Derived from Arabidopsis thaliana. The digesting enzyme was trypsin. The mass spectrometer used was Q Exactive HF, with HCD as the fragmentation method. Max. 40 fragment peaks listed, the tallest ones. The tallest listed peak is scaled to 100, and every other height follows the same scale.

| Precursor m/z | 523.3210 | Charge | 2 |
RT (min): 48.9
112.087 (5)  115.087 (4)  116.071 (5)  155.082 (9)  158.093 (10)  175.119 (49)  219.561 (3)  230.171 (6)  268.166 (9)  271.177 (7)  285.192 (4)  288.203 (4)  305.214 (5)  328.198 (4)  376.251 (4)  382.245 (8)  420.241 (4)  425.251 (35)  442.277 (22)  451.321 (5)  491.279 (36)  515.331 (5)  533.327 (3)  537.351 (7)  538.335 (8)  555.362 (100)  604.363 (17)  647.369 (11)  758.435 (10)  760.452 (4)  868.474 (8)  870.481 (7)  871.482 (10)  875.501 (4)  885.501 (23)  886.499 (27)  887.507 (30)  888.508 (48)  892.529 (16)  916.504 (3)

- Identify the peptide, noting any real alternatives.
  - (tmtpro)-ADLPGLR (confident, 99%)

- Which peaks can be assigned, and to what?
  555.362 (y5), 175.119 (y1), 491.279 (b2), 425.251 (y4-NH3), 442.277 (y4), 604.363 (b3), 758.435 (b5), 158.093 (y1-NH3), 155.082 (internal PG), 268.166 (internal LPG), 538.335 (y5-NH3), 271.177 (y2-NH3), 112.087 (immonium R-NH3), 305.214 (tag ion), 288.203 (y2), 328.198 (y3-NH3), 376.251 (b1)

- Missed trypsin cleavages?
  None.